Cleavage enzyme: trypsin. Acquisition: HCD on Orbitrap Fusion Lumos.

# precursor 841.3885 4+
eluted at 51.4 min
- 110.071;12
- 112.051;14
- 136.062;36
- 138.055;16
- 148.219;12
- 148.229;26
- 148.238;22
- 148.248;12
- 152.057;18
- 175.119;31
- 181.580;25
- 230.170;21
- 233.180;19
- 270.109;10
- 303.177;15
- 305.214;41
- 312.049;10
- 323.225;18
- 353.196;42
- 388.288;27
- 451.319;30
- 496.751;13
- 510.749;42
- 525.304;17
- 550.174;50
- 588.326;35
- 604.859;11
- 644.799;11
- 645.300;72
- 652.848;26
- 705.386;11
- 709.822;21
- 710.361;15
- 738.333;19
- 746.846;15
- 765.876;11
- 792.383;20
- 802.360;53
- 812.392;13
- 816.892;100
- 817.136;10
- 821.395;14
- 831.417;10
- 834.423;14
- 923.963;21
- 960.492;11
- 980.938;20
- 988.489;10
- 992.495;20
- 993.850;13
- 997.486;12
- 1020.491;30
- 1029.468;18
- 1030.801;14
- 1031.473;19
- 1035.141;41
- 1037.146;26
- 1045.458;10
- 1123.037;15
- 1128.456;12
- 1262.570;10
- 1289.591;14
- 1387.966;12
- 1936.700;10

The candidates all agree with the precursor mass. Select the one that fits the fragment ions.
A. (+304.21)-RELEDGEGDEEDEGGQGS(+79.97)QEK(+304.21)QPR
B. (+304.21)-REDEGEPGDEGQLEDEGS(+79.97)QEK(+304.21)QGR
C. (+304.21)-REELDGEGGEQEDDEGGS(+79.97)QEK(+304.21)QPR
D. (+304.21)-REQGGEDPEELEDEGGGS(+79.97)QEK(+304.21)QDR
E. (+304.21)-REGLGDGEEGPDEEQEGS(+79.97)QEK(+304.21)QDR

Best fit: B
Match counts for b and y ions: 2 for A, 14 for B, 1 for C, 2 for D and 2 for E.

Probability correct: 0.99
Fragment matches: 175.119 y1+ +R; 525.304 y6++; 705.386 b3+ +(+304.21)-RED; 353.196 b3++; 834.423 b4+ +E; 1020.491 b6+ +GE; 510.749 b6++; 1289.591 b9+ +PGD; 645.300 b9++; 709.822 b10++ +E; 738.333 b11++ +G; 802.360 b12++ +Q; 980.938 b15++ +LED; 1045.458 b16++ +E; 588.326 y8-H3PO4++; 652.848 y9-H3PO4++; 710.361 y10-H3PO4++; 831.417 y12-H3PO4++; 923.963 y14-H3PO4++; 988.489 y15-H3PO4++; 1123.037 y18-H3PO4++; 992.495 a6+; 816.892 precursor-H3PO4++++; 270.109 internal PGD; 305.214 cleaved tag; 817.136 precursor-H3PO4++++ M+1